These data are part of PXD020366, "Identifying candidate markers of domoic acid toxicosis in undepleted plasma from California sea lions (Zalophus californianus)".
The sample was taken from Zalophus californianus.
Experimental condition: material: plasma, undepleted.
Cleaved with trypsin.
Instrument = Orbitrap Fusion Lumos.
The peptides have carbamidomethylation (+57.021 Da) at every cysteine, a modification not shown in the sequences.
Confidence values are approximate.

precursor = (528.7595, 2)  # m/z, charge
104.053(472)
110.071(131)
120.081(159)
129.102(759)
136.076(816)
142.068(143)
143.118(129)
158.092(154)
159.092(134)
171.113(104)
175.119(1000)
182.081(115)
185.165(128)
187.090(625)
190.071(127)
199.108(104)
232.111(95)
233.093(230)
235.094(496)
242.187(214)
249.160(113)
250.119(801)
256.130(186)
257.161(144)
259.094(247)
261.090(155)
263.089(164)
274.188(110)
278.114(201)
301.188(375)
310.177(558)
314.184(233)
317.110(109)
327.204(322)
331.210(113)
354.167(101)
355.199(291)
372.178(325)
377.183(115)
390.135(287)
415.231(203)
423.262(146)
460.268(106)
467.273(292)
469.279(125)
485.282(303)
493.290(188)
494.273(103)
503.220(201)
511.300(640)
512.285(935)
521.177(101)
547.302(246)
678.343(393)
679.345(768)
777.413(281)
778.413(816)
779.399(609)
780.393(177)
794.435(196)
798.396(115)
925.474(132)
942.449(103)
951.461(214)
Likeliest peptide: MMEEIIKY (85%); else other (15%)
Molecular formula: C47H77N9O14S2; Theoretical neutral mass: 1055.5031 Da; Mass error: +1.2 ppm; Intensity explained: 19%; Backbone bonds with an ion: 6 of 7; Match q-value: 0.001; Protein match: Fibrinogen gamma chain (FGG, A0A6J2DFB1); Observed mass: 1055.504 Da; Termini: one end was not made by the enzyme
What each peak is:
| m/z | ion |
|---|---|
| 136.076 | immonium Y |
| 310.177 | y2 |
| 235.094 | a2 |
| 104.053 | immonium M |
| 777.413 | y6-NH3 |
| 794.435 | y6 |
| 263.089 | b2 |
| 423.262 | y3 |
| 925.474 | y7 |
| 182.081 | y1 |
| 521.177 | b4 |